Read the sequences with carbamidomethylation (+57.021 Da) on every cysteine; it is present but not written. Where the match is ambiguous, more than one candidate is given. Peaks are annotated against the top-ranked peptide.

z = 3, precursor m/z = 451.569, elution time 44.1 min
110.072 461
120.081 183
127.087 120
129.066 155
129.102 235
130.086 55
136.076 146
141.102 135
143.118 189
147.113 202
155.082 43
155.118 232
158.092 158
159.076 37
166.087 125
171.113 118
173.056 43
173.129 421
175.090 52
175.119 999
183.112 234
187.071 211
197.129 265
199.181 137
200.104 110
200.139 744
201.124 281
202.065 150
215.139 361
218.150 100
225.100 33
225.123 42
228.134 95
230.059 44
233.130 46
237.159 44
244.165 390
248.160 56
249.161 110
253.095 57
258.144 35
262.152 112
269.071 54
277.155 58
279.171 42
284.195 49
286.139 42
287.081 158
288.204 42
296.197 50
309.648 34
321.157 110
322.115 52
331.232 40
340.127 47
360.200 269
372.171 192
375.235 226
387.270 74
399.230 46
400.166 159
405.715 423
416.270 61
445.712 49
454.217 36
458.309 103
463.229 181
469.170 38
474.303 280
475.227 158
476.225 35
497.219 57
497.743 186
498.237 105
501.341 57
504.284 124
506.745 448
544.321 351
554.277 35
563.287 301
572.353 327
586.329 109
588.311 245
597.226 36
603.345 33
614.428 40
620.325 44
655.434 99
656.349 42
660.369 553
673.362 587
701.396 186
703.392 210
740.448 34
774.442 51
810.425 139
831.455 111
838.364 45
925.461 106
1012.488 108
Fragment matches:
* 175.119 = y1
* 288.204 = y2
* 544.321 = y4
* 673.362 = y5
* 810.425 = y6
* 405.715 = y6++
* 463.229 = y7++
* 1012.488 = y8
* 506.745 = y8++
* 563.287 = y9++
* 228.134 = b2
* 158.092 = y1-NH3
* 497.743 = y8-H2O++
* 498.237 = y8-NH3++
* 554.277 = y9-H2O++
* 200.139 = a2
* 322.115 = internal SDH-H2O
* 340.127 = internal SDH
* 469.170 = internal SDHE
* 110.072 = immonium H
Peptide: NLLSDHEQQIR
Match confidence: 0.99
Modified residues: none | Bonds covered: 8 of 10 | Protein's organism: Solanum lycopersicum | Measured neutral mass: 1351.685 Da | Residues whose order the peaks leave open: N1-L2
Likely interfering peptide: EIGEVLSR (2+, m/z 451.75): y2 262.152, y3 375.235, y4 474.303, y5 603.345, y6 660.369

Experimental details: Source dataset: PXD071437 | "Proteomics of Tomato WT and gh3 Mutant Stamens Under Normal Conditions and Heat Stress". Taxonomy: Solanum lycopersicum. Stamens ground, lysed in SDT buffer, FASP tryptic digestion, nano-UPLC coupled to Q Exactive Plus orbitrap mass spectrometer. Experimental condition: strain: Micro-Tom; material: stamens from 10 mm floral buds. Proteolysis was carried out with trypsin.